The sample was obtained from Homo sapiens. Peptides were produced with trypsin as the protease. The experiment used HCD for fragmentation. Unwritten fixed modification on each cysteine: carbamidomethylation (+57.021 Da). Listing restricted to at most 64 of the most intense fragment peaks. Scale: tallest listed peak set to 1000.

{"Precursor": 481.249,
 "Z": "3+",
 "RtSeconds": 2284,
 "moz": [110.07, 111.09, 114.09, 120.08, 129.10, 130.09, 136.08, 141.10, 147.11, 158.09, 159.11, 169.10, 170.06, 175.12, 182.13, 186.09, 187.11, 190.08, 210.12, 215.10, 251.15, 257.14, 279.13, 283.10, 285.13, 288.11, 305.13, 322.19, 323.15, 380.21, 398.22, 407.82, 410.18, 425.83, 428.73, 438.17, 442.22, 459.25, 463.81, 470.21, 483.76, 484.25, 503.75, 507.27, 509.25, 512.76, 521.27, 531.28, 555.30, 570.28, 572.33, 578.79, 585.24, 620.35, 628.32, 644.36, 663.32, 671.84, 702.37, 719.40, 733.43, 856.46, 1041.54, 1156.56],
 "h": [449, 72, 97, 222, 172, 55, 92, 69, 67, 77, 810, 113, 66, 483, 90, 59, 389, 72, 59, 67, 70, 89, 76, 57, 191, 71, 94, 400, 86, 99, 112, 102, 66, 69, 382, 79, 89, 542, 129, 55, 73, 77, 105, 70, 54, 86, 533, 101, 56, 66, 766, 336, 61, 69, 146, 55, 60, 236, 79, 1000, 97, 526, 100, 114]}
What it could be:
1) VSVN[Deamidated]GQHFLHFR, 0.99
Elemental formula: C66H96N20O17
From protein: Galectin-12 (LGALS12, Q96DT0)
Residues: 147-158
Organism: Homo sapiens
Neutral mass: 1440.725 Da
Stretches of unproven order: G5-Q6
Interpreted peaks:
| m/z | ion |
|---|---|
| 175.12 | y1 +R |
| 322.19 | y2 +F |
| 459.25 | y3 +H |
| 572.33 | y4 +L |
| 719.40 | y5 +F |
| 856.46 | y6 +H |
| 428.73 | y6++ |
| 1041.54 | y8 +GQ |
| 521.27 | y8++ |
| 1156.56 | y9 +N[Deamidated] |
| 578.79 | y9++ |
| 628.32 | y10++ +V |
| 671.84 | y11++ +S |
| 187.11 | b2 +VS |
| 158.09 | y1-NH3 |
| 442.22 | y3-NH3 |
| 555.30 | y4-NH3 |
| 702.37 | y5-NH3 |
| 512.76 | y8-NH3++ |
| 570.28 | y9-NH3++ |
| 663.32 | y11-NH3++ |
| 169.10 | b2-H2O |
| 159.11 | a2 |
| 186.09 | int(GQ) |
| 215.10 | int(VN[Deamidated]) |
| 251.15 | int(LH) |
| 257.14 | int(HF-CO) |
| 285.13 | int(HF) |
| 323.15 | int(GQH) |
| 398.22 | int(HFL) |
| 438.17 | int(N[Deamidated]GQH) |
| 470.21 | int(GQHF) |
| 110.07 | imm H |
| 120.08 | imm F |